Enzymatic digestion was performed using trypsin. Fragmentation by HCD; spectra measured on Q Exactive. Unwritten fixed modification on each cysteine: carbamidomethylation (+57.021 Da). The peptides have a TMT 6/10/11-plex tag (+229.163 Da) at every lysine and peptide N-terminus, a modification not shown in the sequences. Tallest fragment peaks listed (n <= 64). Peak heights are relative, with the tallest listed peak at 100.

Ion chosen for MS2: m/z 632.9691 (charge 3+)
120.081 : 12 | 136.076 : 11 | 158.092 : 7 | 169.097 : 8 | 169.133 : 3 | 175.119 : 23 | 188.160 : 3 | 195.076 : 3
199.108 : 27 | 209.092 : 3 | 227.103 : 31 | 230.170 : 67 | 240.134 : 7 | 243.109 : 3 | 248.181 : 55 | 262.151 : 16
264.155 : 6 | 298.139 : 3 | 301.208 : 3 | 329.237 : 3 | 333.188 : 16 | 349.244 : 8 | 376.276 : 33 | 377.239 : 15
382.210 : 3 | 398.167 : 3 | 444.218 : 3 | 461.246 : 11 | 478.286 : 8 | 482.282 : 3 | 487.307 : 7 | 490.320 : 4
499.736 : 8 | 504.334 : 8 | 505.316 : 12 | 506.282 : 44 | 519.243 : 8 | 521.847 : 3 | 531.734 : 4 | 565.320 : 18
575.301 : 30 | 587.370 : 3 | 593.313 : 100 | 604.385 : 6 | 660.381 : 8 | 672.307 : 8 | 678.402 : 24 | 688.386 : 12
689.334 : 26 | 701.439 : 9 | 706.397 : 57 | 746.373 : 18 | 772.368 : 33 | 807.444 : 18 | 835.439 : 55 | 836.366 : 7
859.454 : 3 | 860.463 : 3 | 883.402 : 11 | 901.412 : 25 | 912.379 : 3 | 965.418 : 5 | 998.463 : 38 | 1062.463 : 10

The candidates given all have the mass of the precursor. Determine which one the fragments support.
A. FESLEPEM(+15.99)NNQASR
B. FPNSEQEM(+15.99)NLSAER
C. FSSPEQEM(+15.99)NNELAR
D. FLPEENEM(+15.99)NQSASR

A

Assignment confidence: 0.99
Annotation: y1 (175.119), y2 (262.151), y3 (333.188), y4 (461.246), y6 (689.334), y7 (836.366), y8 (965.418), y9 (1062.463), y9^2 (531.734), b1 (377.239), b2 (506.282), b3 (593.313), b4 (706.397), b5 (835.439), y1-NH3 (158.092), y4-NH3 (444.218), y6-NH3 (672.307), y7-CH4SO (772.368), y8-CH4SO (901.412), y9-CH4SO (998.463), y9-CH4SO^2 (499.736), b4-H2O (688.386), a1 (349.244), a2 (478.286), a3 (565.320), a4 (678.402), a5 (807.444), internal EP-CO (199.108), internal EP-H2O (209.092), internal EP (227.103), internal NQ (243.109), immonium F (120.081), whole tag (230.170)